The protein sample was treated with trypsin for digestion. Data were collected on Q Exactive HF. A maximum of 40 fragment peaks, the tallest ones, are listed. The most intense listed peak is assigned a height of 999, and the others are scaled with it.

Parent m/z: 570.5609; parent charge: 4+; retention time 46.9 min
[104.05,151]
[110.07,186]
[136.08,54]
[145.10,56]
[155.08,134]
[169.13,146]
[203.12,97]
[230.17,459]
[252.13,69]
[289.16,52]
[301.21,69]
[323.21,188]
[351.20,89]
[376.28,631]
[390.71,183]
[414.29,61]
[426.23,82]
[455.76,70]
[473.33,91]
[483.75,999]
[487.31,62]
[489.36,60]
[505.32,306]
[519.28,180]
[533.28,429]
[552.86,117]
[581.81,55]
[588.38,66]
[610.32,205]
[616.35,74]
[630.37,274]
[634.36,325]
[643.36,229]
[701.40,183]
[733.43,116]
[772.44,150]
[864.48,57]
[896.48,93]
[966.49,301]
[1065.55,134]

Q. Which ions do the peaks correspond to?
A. 376.28 = y(1); 505.32 = y(2); 634.36 = y(3); 733.43 = y(4); 864.48 = y(5); 301.21 = b(1); 643.36 = b(5); 390.71 = b(6)(2+); 426.23 = b(7)(2+); 966.49 = b(8); 483.75 = b(8)(2+); 1065.55 = b(9); 533.28 = b(9)(2+); 581.81 = b(10)(2+); 610.32 = b(11)(2+); 487.31 = y(2)-H2O; 616.35 = y(3)-H2O; 155.08 = int. PG; 252.13 = int. PGP; 351.20 = int. VPGP; 104.05 = M immonium; 110.07 = H immonium; 230.17 = tag ion

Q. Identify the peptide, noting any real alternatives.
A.
- [TMT6plex]-AGVGEHADVPGPVMVEEK[TMT6plex] 99%